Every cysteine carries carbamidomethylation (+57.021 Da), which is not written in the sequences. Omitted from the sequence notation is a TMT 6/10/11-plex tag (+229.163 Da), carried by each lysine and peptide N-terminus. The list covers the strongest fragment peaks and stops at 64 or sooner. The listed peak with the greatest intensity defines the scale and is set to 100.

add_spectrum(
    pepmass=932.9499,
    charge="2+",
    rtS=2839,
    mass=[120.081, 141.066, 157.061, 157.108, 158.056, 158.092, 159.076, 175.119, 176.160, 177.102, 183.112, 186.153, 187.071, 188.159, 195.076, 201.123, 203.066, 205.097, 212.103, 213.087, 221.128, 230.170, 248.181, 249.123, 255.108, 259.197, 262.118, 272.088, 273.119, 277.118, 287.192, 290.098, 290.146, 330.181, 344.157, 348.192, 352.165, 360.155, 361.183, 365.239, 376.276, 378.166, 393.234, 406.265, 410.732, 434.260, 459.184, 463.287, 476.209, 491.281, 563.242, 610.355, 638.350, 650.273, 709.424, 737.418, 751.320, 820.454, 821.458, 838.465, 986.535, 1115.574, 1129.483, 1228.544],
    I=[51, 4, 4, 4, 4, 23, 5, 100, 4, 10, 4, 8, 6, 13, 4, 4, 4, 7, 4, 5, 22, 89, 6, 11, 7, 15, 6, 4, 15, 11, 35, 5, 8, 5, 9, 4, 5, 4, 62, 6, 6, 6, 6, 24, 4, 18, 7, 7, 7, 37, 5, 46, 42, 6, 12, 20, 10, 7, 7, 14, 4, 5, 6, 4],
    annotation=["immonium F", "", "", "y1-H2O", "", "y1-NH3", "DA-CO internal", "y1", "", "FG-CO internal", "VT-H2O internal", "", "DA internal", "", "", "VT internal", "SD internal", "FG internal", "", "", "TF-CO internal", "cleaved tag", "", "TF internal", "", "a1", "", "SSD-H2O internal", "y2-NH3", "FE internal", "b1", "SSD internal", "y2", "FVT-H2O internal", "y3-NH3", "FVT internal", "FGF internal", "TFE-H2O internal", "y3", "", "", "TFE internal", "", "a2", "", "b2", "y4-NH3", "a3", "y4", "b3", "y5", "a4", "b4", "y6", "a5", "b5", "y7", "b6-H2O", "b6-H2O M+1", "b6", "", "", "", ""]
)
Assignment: GFGFVTFETSSDADR - 0.99
Modifications: only the fixed ones
Precursor mass error: +0.6 ppm
Explained intensity: 88%
Bonds covered: 13 of 14
From protein: RNA binding protein fox-1 homolog (Rbfox3, A6HL63)
Species: Rattus norvegicus
Measured neutral mass: 1863.885 Da
Order taken from the database: F7-E8

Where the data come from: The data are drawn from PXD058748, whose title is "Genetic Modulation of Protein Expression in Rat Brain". Sample source (organism): Rattus norvegicus. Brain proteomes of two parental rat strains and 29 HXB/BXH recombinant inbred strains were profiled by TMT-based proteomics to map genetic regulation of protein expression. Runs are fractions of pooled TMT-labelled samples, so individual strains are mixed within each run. Recorded for this sample: material: whole brain. The digest was prepared with trypsin. Spectra were acquired by HCD fragmentation; the instrument was Orbitrap Fusion.